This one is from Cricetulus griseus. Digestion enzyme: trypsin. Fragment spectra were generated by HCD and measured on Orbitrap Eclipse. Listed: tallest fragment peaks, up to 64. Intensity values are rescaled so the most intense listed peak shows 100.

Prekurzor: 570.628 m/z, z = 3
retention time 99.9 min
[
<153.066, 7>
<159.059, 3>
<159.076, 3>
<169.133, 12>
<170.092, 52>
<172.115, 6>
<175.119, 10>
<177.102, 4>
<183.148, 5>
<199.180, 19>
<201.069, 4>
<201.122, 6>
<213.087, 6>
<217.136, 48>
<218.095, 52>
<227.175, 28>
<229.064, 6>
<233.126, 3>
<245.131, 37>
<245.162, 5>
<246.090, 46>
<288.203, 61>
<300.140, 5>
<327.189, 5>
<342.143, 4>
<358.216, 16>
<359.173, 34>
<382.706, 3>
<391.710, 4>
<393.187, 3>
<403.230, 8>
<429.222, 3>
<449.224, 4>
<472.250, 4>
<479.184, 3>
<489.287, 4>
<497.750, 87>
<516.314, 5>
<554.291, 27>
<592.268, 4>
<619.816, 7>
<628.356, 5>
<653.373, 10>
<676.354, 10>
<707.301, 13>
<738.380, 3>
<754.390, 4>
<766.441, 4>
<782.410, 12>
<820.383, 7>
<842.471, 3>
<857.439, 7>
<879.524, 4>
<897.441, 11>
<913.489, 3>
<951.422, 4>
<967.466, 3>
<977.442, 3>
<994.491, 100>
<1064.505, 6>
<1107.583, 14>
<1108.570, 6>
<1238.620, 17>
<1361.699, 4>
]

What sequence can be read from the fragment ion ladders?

The neutral mass is 1708.862 Da for the 3+ precursor at m/z 570.628.

Reading the y ions from the C-terminus, with water plus a proton (19.018) as the start:
y1 175.119: +156.101 = R
y2 288.203: +113.084 = L/I
y3 403.230: +115.027 = D
y4 516.314: +113.084 = L/I
y5 653.373: +137.059 = H
y6 782.410: +129.037 = E
y7 897.441: +115.031 = D
y8 994.491: +97.050 = P
y9 1107.583: +113.092 = L/I
y10 1238.620: +131.037 = M
Remaining mass between the last y ion and MH+: 471.25 = unidentified residues

Starting from a proton (1.007), the b series reads from the N-terminus:
b2 246.090: +245.083 = possibly M + N (order not shown)
b3 359.173: +113.083 = L/I

Between the cleavages of b 359.173 and y 1238.620, by the precursor mass: 113.08 = L/I

From these steps alone: <gap 245.083>LLMLPDEHLDLR. L stands for leucine or isoleucine, which have the same mass.

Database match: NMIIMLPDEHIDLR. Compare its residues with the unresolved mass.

Gap 245.083 -> NM (245.083)
Whole peptide: calculated 1708.864 Da, measured 1708.862.

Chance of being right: 0.99
Ions assigned:
mz,ion
994.491,y_8
497.750,y_8++
288.203,y_2
218.095,a_2
217.136,int(MI-CO)
246.090,b_2
245.131,int(MI)
359.173,b_3
227.175,int(II)
554.291,y_9++
199.180,int(II-CO)
1238.620,y_10
358.216,int(MII)
1107.583,y_9
707.301,int(PDEHID)
782.410,y_6
897.441,y_7
175.119,y_1
653.373,y_5
676.354,y_11++
403.230,y_3
619.816,y_10++
213.087,int(PD)
229.064,b_2-NH3
516.314,y_4
327.189,y_5++
592.268,int(PDEHI)
391.710,y_6++
449.224,y_7++
342.143,b_3-NH3
382.706,y_6-H2O++